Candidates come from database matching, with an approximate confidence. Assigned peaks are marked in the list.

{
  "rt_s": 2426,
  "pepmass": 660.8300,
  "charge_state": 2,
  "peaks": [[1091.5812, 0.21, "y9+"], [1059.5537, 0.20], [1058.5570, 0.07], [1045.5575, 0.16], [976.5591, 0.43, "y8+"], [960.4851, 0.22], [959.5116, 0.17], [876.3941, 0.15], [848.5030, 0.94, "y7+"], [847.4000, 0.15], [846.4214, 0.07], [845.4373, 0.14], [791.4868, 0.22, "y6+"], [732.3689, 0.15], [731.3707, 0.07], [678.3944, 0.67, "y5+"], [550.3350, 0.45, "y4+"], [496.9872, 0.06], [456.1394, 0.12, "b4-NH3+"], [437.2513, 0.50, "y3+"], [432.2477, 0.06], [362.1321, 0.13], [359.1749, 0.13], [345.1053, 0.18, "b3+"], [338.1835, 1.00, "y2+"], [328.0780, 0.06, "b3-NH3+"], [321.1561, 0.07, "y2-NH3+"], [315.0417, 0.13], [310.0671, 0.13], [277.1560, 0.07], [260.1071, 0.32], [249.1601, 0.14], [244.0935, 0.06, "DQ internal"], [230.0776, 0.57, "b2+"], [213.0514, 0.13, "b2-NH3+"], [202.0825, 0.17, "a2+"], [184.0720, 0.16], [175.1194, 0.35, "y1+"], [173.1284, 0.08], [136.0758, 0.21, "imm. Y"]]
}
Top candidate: NDDQGLQLVYR - 0.99
Mods: none
Order not fixed by the main ion series: N1-D2

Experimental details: Organism(s): Homo sapiens. Peptides were fragmented with HCD.